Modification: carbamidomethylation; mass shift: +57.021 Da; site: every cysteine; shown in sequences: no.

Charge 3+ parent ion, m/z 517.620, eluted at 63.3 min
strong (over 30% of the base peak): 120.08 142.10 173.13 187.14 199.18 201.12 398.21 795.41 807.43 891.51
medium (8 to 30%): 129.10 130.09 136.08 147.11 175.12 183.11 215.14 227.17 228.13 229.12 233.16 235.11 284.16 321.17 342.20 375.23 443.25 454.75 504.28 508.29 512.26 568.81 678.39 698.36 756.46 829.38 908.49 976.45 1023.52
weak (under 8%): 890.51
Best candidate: SLTLIDLPGHESLR
Confidence: high, 99%
Modified residues: none | Molecular formula: C68H115N19O22 | Theoretical neutral mass: 1549.8464 Da | Share of listed intensity explained: 64% | Protein match: Signal recognition particle receptor subunit beta (SRPRB, Q9Y5M8) | Neutral mass: 1549.838 Da
Assignments: 173.13 is a(2), 175.12 is y(1), 183.11 is b(2)-18, 187.14 is int LT-28, 199.18 is int LI-28, 201.12 is b(2), 215.14 is int LT, 227.17 is int LI, 229.12 is int ID, 284.16 is b(3)-18, 321.17 is y(5)^2, 342.20 is int LID, 375.23 is y(3), 398.21 is y(7)^2, 443.25 is int TLID, 454.75 is y(8)^2, 504.28 is y(4), 512.26 is y(9)^2, 568.81 is y(10)^2, 698.36 is y(6), 795.41 is y(7), 908.49 is y(8), 1023.52 is y(9)

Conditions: In terms of species, the sample is from Homo sapiens. Sample details: run type: fraction series; strain: HEK293; material: cells; dose: 1 mg peptide; fraction: 03. Tandem mass spectra were obtained by HCD.